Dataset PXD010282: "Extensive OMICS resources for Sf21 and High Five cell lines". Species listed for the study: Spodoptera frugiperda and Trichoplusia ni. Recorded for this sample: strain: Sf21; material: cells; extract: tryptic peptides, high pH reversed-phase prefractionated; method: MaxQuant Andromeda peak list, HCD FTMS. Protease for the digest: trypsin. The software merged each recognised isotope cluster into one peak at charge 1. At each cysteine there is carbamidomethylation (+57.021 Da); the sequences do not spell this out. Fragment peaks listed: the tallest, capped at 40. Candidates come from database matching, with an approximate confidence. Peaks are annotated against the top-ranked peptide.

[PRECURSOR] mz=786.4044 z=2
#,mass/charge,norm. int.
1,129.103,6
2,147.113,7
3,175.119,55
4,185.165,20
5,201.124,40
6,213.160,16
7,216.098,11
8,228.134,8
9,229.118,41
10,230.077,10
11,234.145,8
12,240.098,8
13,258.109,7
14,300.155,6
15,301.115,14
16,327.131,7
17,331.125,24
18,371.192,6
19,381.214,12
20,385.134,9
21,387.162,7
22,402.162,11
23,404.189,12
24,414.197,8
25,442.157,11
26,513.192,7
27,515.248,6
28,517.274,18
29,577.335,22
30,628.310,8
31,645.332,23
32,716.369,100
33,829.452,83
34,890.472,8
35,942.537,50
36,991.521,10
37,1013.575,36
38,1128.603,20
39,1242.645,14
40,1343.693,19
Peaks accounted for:
175.119,y1+
404.189,y3+
517.274,y4+
645.332,y5+
716.369,y6+
829.452,y7+
942.537,y8+
1013.575,y9+
1128.603,y10+
1242.645,y11+
1343.693,y12+
229.118,b2+
387.162,y3-NH3+
628.310,y5-NH3+
201.124,a2+
216.098,int TN
228.134,int LN
230.077,int ND
300.155,int DAL
301.115,int NDA
331.125,int TND
402.162,int TNDA
414.197,int NDAL
Candidate: VETNDALIAQLNDR
Reliability: 0.99
Mods: none
Elemental formula: C65H110N20O25
Calculated monoisotopic mass: 1570.7951 Da
Bonds covered: 11 of 13
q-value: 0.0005
Protein: SH3 domain-containing kinase-binding protein 1 isoform X1 (LOC118268488, A0A9R0D3I5)
Position in protein: 710-723
Precursor neutral mass: 1570.794 Da
Residues the ladder does not order: V1-E2, N12-D13